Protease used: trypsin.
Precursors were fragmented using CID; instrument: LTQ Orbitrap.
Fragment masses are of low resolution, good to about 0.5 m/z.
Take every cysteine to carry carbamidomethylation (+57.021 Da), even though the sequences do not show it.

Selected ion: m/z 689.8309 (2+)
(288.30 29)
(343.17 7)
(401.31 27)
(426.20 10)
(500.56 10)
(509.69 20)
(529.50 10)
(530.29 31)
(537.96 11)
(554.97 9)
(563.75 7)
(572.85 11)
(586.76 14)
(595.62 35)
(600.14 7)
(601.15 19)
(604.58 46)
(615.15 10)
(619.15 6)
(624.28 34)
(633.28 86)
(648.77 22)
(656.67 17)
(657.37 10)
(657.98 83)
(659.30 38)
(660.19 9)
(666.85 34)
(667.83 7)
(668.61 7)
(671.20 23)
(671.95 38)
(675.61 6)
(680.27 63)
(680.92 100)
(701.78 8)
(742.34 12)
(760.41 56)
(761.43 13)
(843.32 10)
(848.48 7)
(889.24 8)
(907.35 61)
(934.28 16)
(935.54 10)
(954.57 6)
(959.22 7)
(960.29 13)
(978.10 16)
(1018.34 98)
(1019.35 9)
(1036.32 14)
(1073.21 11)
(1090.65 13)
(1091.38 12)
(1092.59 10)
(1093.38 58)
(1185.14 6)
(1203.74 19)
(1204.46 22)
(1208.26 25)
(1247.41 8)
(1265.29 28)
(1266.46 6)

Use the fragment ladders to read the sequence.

For the precursor at m/z 689.8309 in charge state 2+, the neutral mass is 1377.647 Da.

y-ion series, C-terminus onward, starting at 19.018 (water plus a proton):
y2 288.30: +269.28 = maybe L/I + R; order not shown
y3 401.31: +113.01 = L/I
y4 530.29: +128.98 = E
y5 659.30: +129.01 = E
y6 760.41: +101.11 = T
y7 907.35: +146.94 = maybe F, or M(+15.99)
y8 1036.32: +128.97 = maybe E
y9 1093.38: +57.06 = G
y10 1208.26: +114.88 = D
y11 1265.29: +57.03 = G
End of the y ladder to MH+: 113.36 = L/I

The b series is read from the N-terminus and starts from a proton (1.007):
b? 343.17: +342.16 = maybe R + W; order not shown
b? 619.15: +275.98 = maybe E + F, or E + M(+15.99), or L/I + Y; order not shown
b? 1091.38: +472.23 = a gap (residues unknown)
b? 1204.46: +113.08 = L/I
Delta (MH+ - H2O - last b): 156.18 = R

From these steps alone: LGDG[128.97][146.94]TEELLR. Read L as L or I.

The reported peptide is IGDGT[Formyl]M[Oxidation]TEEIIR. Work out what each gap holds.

The gap of 128.97 is T[Formyl], calculated 129.043.
The gap of 146.94 is M[Oxidation], calculated 147.035.
The whole peptide comes to 1377.645 Da, against 1377.647 measured.

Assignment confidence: high, 90%
Peak identities: y2 288.30, b4 343.17, y3 401.31, y4 530.29, b6-H2O 601.15, y10++ 604.58, b6 619.15, y11++ 633.28, y5 659.30, y5 isotope 660.19, precursor-H2O++ 680.92, y6-H2O 742.34, y6 760.41, y6 isotope 761.43, y7-H2O 889.24, y7 907.35, b9-H2O 960.29, y8 1036.32, b10 1091.38, y9 1093.38, b11 1204.46, y10 1208.26, y11-H2O 1247.41, y11 1265.29, y11 isotope 1266.46